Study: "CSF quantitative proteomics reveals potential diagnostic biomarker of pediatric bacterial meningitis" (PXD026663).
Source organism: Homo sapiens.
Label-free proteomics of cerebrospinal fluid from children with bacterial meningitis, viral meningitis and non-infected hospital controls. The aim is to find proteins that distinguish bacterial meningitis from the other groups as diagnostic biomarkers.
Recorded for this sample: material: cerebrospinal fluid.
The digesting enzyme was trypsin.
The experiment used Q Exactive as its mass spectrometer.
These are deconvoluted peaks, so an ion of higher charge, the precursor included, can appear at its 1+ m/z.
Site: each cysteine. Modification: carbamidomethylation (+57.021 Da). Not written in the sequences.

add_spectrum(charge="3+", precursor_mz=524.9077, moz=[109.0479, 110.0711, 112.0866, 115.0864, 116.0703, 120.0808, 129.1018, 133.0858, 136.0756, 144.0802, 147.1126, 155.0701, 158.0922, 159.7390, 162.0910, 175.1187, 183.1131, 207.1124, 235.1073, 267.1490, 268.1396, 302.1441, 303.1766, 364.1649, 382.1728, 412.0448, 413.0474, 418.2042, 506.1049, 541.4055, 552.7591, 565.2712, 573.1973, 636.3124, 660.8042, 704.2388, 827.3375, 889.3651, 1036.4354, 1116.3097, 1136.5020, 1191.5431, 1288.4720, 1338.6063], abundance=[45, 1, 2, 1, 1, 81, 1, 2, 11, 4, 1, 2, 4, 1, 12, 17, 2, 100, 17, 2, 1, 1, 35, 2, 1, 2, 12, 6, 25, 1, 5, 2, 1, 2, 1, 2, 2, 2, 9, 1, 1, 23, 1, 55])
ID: SFFSFLGEAFDGAR plus a sodium ion in place of a proton (+21.982 Da), site not determined
Reliability: probable
Peak assignments:
175.1187 y1
303.1766 y3
418.2042 y4
565.2712 y5
636.3124 y6
552.7591 y10²⁺
1191.5431 y11
1338.6063 y12
235.1073 b2
382.1728 b3
158.0922 y1-NH3
660.8042 y12-H2O²⁺
364.1649 b3-H2O
207.1124 a2
112.0866 imm R-NH3
120.0808 imm F